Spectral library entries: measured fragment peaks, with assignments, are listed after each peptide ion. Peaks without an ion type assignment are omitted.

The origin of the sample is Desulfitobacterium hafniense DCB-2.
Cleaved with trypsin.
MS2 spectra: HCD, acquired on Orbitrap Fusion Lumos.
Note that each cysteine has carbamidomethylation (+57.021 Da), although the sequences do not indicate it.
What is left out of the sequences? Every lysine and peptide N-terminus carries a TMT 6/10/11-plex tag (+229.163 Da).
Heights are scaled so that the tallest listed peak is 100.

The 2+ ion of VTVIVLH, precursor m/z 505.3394
'110.072','34' (imm H)
'156.078','100' (y1+)
'201.125','2' (int. TV)
'230.172','14' (tag ion)
'251.152','5' (y2-H2O+)
'269.163','15' (y2+)
'301.247','8' (a1+)
'314.210','2' (int. TVI)
'329.242','15' (b1+)
'402.295','1' (a2+)
'412.280','3' (b2-H2O+)
'430.291','25' (b2+)
'501.365','10' (a3+)
'511.349','9' (b3-H2O+)
'529.360','65' (b3+)
'614.448','5' (a4+)
'642.444','87' (b4+)
'713.517','3' (a5+)
'741.513','35' (b5+)
'854.599','3' (b6+)
ID confidence: very high, 98%